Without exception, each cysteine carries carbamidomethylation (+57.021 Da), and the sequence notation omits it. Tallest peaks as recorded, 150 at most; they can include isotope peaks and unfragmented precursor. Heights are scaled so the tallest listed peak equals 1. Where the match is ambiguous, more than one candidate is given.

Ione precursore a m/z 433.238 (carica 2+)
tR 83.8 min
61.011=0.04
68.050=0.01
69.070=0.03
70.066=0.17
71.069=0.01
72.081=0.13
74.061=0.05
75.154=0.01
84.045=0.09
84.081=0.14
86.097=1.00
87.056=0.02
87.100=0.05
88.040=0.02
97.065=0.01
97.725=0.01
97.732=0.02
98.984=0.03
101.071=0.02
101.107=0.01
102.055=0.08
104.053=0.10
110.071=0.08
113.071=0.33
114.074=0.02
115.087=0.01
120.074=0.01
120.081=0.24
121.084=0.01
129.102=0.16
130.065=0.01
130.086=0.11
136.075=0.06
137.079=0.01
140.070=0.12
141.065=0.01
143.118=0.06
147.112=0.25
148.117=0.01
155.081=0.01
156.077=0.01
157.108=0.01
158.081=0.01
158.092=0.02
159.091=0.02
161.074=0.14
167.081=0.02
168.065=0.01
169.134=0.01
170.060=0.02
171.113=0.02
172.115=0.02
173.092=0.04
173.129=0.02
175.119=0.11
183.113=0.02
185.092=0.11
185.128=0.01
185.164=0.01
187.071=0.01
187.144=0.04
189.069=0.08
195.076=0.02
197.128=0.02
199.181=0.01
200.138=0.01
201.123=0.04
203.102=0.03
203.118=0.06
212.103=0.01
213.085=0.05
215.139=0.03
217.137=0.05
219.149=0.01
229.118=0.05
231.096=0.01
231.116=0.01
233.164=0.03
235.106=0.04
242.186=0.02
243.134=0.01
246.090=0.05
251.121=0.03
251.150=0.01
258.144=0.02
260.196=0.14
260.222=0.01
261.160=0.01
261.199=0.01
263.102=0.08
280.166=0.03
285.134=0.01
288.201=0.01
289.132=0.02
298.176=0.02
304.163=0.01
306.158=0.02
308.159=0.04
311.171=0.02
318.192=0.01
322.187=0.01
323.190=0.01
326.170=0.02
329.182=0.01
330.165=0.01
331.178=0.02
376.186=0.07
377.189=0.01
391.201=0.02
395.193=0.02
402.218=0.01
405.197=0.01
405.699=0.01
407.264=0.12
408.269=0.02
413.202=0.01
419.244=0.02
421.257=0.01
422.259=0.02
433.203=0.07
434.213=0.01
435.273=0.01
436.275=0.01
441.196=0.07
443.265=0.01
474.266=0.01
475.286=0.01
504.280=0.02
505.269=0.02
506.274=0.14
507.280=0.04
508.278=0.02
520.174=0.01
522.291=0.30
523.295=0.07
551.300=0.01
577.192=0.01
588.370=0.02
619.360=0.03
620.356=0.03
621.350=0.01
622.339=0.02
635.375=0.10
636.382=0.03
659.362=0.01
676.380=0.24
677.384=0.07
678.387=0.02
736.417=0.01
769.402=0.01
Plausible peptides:
1. ETIDFLK | 0.98
Modifications: none
Molecular formula: C40H64N8O13
Calculated mass: 864.4593 Da
Intensity explained: 47%
Cleavages seen: 6 of 6
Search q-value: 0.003
From protein: Neuron navigator 1 (Nav1, Q8CH77)
Species: Mus musculus
Observed mass: 864.461 Da
Fragment annotation: 74.06 -> immonium T | 84.05 -> immonium E-H2O | 84.08 -> immonium K-NH3 | 86.10 -> immonium L/I | 87.10 -> immonium L/I iso1 | 88.04 -> immonium D | 101.11 -> immonium K | 102.06 -> a1+ | 120.08 -> immonium F | 121.08 -> immonium F iso1 | 129.10 -> y1-H2O+ | 130.09 -> y1-NH3+ | 147.11 -> y1+ | 148.12 -> y1+ iso1 | 203.10 -> a2+ | 213.09 -> b2-H2O+ | 231.10 -> b2+ | 242.19 -> y2-H2O+ | 260.20 -> y2+ | 261.20 -> y2+ iso1 | 318.19 -> y5++ | 326.17 -> b3-H2O+ | 330.17 -> internal TID | 376.19 -> internal IDF | 377.19 -> internal IDF iso1 | 407.26 -> y3+ | 408.27 -> y3+ iso1 | 441.20 -> b4-H2O+ | 504.28 -> y4-H2O+ | 505.27 -> y4-NH3+ | 522.29 -> y4+ | 523.30 -> y4+ iso1 | 635.38 -> y5+ | 636.38 -> y5+ iso1 | 736.42 -> y6+
Probably mixed in: GMGLSLMR, 2+, precursor 432.73. Ions: 175.12 -> y1+ | 189.07 -> b2+ | 246.09 -> b3+ | 306.16 -> y2+ | 419.24 -> y3+ | 506.27 -> y4+ | 619.36 -> y5+ | 676.38 -> y6+

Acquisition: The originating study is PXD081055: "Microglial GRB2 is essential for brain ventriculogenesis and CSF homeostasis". The sample material stems from Mus musculus. The protein sample was treated with trypsin for digestion. These are HCD spectra acquired on Q Exactive Plus.